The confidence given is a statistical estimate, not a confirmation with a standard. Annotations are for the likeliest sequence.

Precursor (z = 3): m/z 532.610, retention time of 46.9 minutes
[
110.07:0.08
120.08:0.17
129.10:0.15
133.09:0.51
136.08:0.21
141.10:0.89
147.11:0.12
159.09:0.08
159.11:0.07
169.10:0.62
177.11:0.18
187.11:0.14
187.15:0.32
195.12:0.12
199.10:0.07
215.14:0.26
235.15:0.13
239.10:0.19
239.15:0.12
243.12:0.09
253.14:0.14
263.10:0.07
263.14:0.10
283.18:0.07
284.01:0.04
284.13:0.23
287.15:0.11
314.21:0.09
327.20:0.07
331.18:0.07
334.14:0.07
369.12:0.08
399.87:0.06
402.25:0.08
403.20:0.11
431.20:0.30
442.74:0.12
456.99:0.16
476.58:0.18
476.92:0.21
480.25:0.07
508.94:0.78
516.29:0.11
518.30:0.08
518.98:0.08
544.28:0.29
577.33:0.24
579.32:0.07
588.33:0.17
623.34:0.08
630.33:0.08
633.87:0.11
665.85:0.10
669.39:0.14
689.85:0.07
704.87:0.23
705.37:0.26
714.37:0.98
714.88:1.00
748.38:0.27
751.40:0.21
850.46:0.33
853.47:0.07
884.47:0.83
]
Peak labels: 147.11: y1; 480.25: y4; 579.32: y5; 884.47: y8; 442.74: y8²⁺; 630.33: y11²⁺; 665.85: y12²⁺; 714.37: y13²⁺; 476.58: y13³⁺; 508.94: y14³⁺; 169.10: b2; 129.10: y1-H2O; 705.37: y13-H2O²⁺; 141.10: a2; 284.13: internal PAD; 334.14: internal ADF; 431.20: internal PADF; 544.28: internal PADFI; 110.07: imm(H); 120.08: imm(F); 476.92: y13³⁺ 13C; 714.88: y13²⁺ 13C
Possible sequences:
  APPADFIPAHVAFDK | probable
Formula: C76H110N18O20; Explained intensity: 56%; Cleavages seen: 8 of 14; Protein match: EF-hand domain-containing protein 1 (EFHC1, Q5JVL4); Protein positions: 80-94; Organism: Homo sapiens; Order not shown by the fragments: D5-I7, P8-H10, A12-D14

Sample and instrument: Taxon: Homo sapiens. The experiment used HCD for fragmentation.